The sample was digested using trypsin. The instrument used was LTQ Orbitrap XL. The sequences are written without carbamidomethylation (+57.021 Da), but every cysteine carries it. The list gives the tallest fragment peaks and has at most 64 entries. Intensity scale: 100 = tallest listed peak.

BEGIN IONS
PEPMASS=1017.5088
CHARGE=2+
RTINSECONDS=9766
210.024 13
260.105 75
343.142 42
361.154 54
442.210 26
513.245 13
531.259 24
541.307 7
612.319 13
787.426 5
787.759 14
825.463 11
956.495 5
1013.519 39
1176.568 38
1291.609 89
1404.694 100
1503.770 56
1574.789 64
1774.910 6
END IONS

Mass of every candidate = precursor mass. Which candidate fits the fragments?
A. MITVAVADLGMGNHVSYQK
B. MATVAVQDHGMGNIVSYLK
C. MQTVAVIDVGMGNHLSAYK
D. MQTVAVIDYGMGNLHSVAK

D (MQTVAVIDYGMGNLHSVAK). Matched b and y fragment ions: 0 for A, 0 for B, 9 for C and 12 for D.

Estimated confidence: 99%
Identified fragments:
* 260.105 = b2
* 343.142 = b3-H2O
* 361.154 = b3
* 442.210 = b4-H2O
* 513.245 = b5-H2O
* 531.259 = b5
* 541.307 = y5
* 612.319 = b6-H2O
* 825.463 = y8
* 956.495 = y9
* 1013.519 = y10
* 1291.609 = y12
* 1404.694 = y13
* 1503.770 = y14
* 1574.789 = y15
* 1774.910 = y17